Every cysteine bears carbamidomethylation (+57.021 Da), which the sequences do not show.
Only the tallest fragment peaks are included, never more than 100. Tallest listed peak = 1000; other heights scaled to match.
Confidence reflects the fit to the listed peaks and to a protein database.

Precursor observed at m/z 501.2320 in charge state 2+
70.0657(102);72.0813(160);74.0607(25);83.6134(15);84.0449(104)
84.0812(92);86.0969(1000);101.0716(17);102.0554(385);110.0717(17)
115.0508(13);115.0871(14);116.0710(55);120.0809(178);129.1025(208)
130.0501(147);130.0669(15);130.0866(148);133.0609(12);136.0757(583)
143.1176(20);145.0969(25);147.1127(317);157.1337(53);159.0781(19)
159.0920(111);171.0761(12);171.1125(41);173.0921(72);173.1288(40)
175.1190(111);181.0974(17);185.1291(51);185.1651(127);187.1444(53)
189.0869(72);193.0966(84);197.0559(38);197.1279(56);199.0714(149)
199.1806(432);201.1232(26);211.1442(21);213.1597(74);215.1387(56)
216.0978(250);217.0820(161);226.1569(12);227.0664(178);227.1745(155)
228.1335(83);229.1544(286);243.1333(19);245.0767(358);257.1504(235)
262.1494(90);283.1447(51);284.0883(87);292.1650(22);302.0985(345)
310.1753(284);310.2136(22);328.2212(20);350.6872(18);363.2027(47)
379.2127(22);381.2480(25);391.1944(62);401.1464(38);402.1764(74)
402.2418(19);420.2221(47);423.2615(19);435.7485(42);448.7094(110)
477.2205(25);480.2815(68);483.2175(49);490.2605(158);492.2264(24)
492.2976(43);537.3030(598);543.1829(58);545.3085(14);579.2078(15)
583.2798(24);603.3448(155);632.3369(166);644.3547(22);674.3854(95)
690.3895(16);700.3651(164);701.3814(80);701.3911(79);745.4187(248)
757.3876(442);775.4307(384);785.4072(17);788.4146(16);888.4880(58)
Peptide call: [Formyl]-SEGYGGLYK
How sure: 50%
Alternative assignments: S[Formyl]EGYGGLYK (35%)
From protein: Mitochondrial phosphate carrier protein 3, mitochondrial (MPT3, Q9FMU6)
Residues: 223-231
Protein's organism: Arabidopsis thaliana
Neutral mass: 1000.449 Da
Assigned peaks, assuming the first:
86.0969	L/I immonium
537.3030	y(5)
136.0757	Y immonium
757.3876	y(7)
102.0554	E immonium
245.0767	b(2)
302.0985	b(3)
147.1127	y(1)
310.1753	y(2)
129.1025	y(1)-H2O
227.0664	b(2)-H2O
700.3651	y(6)
217.0820	a(2)
130.0866	y(1)-NH3
84.0449	E-H2O immonium
84.0812	K-NH3 immonium
284.0883	b(3)-H2O
228.1335	int. GGL
480.2815	y(4)
391.1944	int. YGGL
171.1125	int. GL
492.2264	precursor-H2O++
292.1650	y(2)-H2O
143.1176	int. GL-CO
423.2615	y(3)
350.6872	y(6)++
579.2078	b(6)
115.0508	int. GG

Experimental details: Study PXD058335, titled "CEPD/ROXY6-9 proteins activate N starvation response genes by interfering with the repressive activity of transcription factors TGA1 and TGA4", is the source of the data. The sample material stems from Arabidopsis thaliana. Sample conditions: strain: Col-0; material: root; treatment: biotin 150 µM, 1 h; extract: streptavidin pull-down of biotinylated proteins. The proteins underwent trypsin digestion. Measured on Q Exactive HF. Fragments with a clear isotope pattern were recalculated as singly charged ions.